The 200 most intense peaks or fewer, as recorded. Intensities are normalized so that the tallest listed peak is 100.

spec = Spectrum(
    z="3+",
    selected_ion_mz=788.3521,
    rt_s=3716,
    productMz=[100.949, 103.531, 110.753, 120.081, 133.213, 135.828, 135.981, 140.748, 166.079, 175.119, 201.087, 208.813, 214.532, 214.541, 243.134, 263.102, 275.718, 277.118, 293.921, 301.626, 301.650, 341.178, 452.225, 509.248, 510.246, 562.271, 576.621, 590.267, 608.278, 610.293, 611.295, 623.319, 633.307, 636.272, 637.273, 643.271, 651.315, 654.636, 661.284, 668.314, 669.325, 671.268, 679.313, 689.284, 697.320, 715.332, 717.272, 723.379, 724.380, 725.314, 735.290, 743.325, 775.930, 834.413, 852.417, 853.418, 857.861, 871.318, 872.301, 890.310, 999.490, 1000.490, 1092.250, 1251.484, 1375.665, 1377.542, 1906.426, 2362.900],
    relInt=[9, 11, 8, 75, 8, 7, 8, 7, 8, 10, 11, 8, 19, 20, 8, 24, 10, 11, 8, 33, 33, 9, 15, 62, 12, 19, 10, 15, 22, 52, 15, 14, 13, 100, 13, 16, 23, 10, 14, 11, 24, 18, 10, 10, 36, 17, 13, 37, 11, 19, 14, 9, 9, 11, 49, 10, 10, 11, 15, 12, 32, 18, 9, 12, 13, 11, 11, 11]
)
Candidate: AESGNDDNSVFDLFELTGYNR
Confidence in the match: 0.99
Also possible: nothing close
Mods: none; Precursor mass error: -0.2 ppm; Neutral mass: 2362.034 Da; Order not fixed by the main ion series: A1-E2, S3-S9, V10-D12, Y19-N20
Marked peaks: 120.081 = imm. F; 509.248 = y4; 610.293 = y5; 852.417 = y7; 723.379 = y6; 999.490 = y8; 1000.490 = y8 iso1; 611.295 = y5 iso1; 452.225 = y3; 872.301 = b9-18; 1251.484 = b12; 890.310 = b9; 724.380 = y6 iso1; 834.413 = y7-18; 201.087 = b2; 175.119 = y1; 853.418 = y7 iso1

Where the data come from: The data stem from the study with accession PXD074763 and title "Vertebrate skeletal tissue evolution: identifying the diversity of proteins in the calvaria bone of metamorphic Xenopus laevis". In terms of species, the sample is from Xenopus laevis. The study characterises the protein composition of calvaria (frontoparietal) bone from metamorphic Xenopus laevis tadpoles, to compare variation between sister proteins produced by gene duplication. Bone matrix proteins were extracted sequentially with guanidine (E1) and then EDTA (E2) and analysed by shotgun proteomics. The peptides come from proteins digested with trypsin. Data were collected with HCD fragmentation on Q Exactive HF-X.